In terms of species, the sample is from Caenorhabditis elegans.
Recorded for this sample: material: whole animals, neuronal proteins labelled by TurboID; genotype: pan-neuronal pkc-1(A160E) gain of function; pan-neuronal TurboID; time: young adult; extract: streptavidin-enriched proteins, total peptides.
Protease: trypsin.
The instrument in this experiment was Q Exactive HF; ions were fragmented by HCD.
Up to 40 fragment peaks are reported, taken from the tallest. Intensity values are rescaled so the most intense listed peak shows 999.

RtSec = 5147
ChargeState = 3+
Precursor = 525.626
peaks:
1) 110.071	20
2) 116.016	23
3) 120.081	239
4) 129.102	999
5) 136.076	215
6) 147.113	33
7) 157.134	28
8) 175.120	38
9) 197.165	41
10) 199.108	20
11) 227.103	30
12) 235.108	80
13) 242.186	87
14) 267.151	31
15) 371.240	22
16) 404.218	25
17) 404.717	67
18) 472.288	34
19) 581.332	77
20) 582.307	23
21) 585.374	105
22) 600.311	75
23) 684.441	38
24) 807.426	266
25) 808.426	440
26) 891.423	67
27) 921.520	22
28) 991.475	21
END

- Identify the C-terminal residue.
  Arginine (R)

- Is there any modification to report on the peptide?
  Nope.

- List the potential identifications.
  RNEVTYQVLTPVR (confidence 99%)

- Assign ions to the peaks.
  - 136.076: imm(Y)
- 585.374: y5+
- 600.311: b5+
- 175.120: y1+
- 684.441: y6+
- 472.288: y4+
- 371.240: y3+

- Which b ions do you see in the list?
  b5.

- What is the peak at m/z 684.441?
  m/z 684.441 is identified as y6+, representing the last 6 residues (VLTPVR), charge 1+.

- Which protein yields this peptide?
  Vacuolar protein sorting-associated protein 13 (vps-13a, Q94010), residues 1627 to 1639.

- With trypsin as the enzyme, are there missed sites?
  It contains 1, located after R1.